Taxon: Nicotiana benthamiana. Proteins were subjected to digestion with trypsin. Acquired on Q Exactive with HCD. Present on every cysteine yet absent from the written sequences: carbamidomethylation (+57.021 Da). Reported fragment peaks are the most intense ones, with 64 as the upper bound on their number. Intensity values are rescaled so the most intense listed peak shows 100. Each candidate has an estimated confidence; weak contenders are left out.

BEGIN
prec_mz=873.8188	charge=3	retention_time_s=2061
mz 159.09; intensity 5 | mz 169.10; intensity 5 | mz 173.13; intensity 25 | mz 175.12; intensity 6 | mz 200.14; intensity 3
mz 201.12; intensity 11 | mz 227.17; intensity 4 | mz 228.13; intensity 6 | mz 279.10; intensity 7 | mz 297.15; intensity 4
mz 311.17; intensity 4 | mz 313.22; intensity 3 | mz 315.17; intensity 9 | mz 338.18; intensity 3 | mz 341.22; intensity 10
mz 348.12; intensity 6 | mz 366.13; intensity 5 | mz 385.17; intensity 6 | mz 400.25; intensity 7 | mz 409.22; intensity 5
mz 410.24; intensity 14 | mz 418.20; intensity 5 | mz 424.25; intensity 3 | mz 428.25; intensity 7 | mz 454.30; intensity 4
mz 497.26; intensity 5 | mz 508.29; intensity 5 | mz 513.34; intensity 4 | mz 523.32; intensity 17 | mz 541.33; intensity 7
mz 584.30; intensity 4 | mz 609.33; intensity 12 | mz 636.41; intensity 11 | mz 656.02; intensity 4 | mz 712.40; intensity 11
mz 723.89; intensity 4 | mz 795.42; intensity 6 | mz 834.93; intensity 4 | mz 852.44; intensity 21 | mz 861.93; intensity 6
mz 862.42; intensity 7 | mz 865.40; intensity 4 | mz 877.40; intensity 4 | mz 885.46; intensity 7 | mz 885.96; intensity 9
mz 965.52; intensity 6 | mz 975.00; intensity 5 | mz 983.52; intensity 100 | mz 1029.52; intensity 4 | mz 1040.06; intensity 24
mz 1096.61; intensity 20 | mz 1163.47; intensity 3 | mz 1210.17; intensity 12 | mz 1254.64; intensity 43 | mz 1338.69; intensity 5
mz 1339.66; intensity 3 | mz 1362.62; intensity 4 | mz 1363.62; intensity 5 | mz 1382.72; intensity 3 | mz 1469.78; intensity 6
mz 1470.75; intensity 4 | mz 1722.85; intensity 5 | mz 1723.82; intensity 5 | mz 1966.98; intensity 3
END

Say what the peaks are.
983.52 y20++
1254.64 y13
173.13 a2
1040.06 y21++
1096.61 y22++
523.32 b6-H2O
410.24 b5-H2O
1210.17 y25++
201.12 b2
636.41 b7-H2O
341.22 internal GGIL
315.17 b4
885.96 y18++ isotope
400.25 a5
428.25 b5
885.46 y18++
541.33 b6
175.12 y1
1469.78 y15
228.13 internal GGI
418.20 y4
975.00 y20-NH3++
227.17 internal IL
297.15 b4-H2O
1029.52 y11
834.93 y17++
513.34 a6
1382.72 y14

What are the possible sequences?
{"TVGGILLPVTAQSKPQGGEVVAVGEGR": "confident, 99%"}

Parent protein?
20 kDa chaperonin, chloroplastic (LOC104239006, A0A1U7XY18, Nicotiana sylvestris), residues 79 to 105.

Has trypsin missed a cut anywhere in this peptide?
Missed cleavages: none.